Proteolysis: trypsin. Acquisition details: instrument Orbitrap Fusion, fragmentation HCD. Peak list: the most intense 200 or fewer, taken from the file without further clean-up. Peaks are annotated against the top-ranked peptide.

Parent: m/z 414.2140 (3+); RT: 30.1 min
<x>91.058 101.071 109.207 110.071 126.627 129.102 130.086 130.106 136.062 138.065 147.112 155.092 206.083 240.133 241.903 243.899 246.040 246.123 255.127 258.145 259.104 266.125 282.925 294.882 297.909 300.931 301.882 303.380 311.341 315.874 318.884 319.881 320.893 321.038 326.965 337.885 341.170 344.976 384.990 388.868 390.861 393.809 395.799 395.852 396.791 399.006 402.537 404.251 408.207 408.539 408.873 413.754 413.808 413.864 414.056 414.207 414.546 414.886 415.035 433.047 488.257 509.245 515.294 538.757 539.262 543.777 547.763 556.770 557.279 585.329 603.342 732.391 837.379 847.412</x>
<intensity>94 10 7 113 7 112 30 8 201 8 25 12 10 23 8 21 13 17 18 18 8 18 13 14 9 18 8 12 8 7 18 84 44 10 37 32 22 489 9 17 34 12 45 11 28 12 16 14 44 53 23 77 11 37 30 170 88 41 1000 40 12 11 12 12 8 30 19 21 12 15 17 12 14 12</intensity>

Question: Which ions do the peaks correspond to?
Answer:
Imm-Q: 101.071
Imm-H: 110.071
y_1-H2O: 129.102
y_1-NH3: 130.086
y_1-H2O M+1: 130.106
y_1: 147.112
b_4-H2O++: 246.123
b_4++: 255.127
y_2-H2O: 258.145
b_2: 266.125
y_3: 404.251
precursor-H2O+++: 408.207
precursor-NH3+++: 408.539
precursor-NH3+++ M+1: 408.873
y_8++: 488.257
b_4: 509.245
b_9-H2O++: 538.757
b_9-H2O++ M+1: 539.262
y_9-NH3++: 543.777
b_9++: 547.763
y_5-H2O: 585.329
y_5: 603.342
y_6: 732.391
b_7: 837.379
y_7: 847.412

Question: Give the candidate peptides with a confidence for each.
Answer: HQKDEAQKEK, confident

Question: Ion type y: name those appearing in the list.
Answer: y1, y3, y5, y6, y7 and y8.

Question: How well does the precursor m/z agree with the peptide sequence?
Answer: Expected m/z 414.2142; deviation -0.5 ppm.

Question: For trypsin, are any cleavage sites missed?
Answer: 2 altogether: after K3 and K8.

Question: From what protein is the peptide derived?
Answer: MAP7 domain-containing protein 3 (MAP7D3, Q8IWC1), residues 132 to 141.